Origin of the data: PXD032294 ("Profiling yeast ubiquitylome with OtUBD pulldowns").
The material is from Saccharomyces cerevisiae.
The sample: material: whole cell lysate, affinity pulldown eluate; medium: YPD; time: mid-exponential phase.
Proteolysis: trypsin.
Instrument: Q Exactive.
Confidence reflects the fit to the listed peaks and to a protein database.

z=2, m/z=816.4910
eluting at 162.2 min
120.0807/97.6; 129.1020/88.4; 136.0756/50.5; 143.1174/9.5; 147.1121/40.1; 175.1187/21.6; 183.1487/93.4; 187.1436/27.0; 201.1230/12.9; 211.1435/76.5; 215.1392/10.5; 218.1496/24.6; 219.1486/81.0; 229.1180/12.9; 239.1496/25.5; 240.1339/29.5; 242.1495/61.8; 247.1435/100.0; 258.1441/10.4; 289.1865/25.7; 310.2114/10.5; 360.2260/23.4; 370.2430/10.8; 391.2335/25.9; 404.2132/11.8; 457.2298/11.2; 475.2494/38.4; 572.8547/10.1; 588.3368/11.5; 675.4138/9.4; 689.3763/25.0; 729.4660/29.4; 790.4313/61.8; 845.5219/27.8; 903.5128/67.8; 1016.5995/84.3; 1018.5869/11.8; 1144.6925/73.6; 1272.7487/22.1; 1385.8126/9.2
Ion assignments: {"y1": 147.1121, "y2": 218.1496, "y3": 289.1865, "y4": 404.2132, "y5": 475.2494, "y6": 588.3368, "y7": 689.3763, "y8": 790.4313, "y9": 903.5128, "y10": 1016.5995, "y11": 1144.6925, "y11(2+)": 572.8547, "y12": 1272.7487, "b2": 247.1435, "b3": 360.2260, "b6": 729.4660, "y1-18": 129.1020, "y2-17": 201.1230, "a2": 219.1486, "internal LT-28": 187.1436, "internal LT": 215.1392, "internal LQ": 242.1495, "internal LQK": 370.2430, "Imm-F": 120.0807}
Candidate sequences:
1) FVLQKLLTTIADAAK [99%]
Formula: C76H130N18O21
Monoisotopic mass: 1630.9658 Da
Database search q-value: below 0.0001
From protein: Pyruvate decarboxylase isozyme 1 (PDC1, P06169)
Taxon: Saccharomyces cerevisiae
Neutral mass: 1630.967 Da
Order not shown by the fragments: F1-V2